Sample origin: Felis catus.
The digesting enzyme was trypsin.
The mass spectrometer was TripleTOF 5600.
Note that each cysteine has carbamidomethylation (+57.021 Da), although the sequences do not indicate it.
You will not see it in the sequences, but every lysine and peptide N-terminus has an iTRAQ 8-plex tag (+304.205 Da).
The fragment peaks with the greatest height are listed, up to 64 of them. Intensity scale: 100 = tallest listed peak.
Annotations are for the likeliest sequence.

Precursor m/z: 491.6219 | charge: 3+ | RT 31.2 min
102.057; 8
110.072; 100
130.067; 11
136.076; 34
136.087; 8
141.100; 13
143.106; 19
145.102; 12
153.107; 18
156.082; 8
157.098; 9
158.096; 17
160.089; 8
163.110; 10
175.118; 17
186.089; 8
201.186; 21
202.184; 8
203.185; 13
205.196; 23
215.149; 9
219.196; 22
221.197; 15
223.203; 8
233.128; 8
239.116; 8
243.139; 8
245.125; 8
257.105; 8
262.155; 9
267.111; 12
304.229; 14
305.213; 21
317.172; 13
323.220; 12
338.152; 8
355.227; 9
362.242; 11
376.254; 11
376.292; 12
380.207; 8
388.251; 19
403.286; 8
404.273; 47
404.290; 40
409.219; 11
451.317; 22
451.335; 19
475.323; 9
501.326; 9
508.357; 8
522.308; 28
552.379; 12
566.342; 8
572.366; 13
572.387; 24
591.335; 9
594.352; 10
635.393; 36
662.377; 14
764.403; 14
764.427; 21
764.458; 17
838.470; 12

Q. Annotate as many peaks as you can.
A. y1 +R = 175.118 | y2 +S = 262.155 | y3 +F = 409.219 | y4 +L = 522.308 | y5 +I = 635.393 | y6 +E = 764.427 | b1 +V = 404.273 | b2 +P = 501.326 | b3 +A = 572.366 | b5 +HE = 838.470 | y2-17 = 245.125 | a1 = 376.292 | Imm-H = 110.072 | intact tag = 305.213

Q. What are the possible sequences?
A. VPAHEILFSR [99%]

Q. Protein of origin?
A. C2 domain-containing protein (DYSF, A0ABI7XT33), residues 829 to 838.

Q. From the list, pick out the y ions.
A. y1, y2, y3, y4, y5 and y6.